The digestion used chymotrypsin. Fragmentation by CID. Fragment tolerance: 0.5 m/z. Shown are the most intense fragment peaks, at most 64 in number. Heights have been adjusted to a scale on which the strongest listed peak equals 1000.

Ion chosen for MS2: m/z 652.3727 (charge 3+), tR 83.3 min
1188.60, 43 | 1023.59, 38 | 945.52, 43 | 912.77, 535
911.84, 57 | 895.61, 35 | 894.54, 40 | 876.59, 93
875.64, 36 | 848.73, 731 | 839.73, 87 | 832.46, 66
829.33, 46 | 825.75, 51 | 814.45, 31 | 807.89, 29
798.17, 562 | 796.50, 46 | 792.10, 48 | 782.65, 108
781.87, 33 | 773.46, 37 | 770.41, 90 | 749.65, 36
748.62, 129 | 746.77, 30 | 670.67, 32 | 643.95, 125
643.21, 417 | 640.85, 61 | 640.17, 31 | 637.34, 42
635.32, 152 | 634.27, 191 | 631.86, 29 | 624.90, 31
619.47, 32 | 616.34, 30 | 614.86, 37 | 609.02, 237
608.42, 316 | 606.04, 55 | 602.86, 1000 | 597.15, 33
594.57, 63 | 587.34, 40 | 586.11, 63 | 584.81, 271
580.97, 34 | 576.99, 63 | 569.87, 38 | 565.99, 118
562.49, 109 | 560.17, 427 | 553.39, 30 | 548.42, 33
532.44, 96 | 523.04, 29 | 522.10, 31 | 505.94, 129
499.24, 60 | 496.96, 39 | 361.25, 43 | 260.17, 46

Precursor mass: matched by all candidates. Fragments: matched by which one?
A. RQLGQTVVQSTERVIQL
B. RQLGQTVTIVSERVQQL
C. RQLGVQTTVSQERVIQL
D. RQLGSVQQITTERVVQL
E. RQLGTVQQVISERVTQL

E (RQLGTVQQVISERVTQL). The b and y ion matches total 6 for A, 6 for B, 5 for C, 7 for D and 15 for E.

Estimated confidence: very strong
Peak assignments:
260.17: y2
361.25: y3
616.34: y5
832.46: y7
945.52: y8
505.94: b9(2+)
562.49: b10(2+)
606.04: b11(2+)
748.62: b13(2+)
798.17: b14(2+)
532.44: b14(3+)
848.73: b15(2+)
565.99: b15(3+)
912.77: b16(2+)
609.02: b16(3+)
814.45: y7-18
770.41: y14-18(2+)
637.34: b6-18
839.73: b15-18(2+)